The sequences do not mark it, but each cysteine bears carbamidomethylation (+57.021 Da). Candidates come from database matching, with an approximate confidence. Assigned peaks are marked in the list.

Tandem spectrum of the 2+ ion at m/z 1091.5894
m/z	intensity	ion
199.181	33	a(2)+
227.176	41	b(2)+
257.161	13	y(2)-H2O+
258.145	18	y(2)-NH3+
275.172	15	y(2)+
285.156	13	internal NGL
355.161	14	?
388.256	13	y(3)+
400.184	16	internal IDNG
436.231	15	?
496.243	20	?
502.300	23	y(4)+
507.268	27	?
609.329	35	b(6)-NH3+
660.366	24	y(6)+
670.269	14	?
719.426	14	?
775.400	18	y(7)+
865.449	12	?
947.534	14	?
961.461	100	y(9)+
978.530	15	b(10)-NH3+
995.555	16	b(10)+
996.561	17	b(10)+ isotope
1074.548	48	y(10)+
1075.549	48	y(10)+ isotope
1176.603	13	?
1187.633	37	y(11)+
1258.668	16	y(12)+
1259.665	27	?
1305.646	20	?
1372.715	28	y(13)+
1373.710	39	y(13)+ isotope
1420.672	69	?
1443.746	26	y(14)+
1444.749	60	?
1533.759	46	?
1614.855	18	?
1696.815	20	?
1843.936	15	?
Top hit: LLIDNGLANALIGEDSANIQK (prob. 99%)
Modified residues: none
Elemental formula: C94H160N26O33
Theoretical neutral mass: 2181.1641 Da
Share of listed intensity explained: 61%
Order not fixed by the main ion series: I3-L7, G13-E14, S16-A17, Q20-K21
Likely also present: DGSLNYIDENDEVLVAGFGR (2+), giving y(4)+ (436.231), y(5)+ (507.268), y(7)+ (719.426), y(9)+ (947.534), y(11)+ (1176.603), y(12)+ (1305.646), y(13)+ (1420.672), y(14)+ (1533.759), y(15)+ (1696.815)

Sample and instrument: The sample was prepared from Toxoplasma gondii ME49. Experimental condition: strain: ME49; extract: in-gel tryptic digest. Cleavage enzyme: trypsin. Acquired on Orbitrap Eclipse.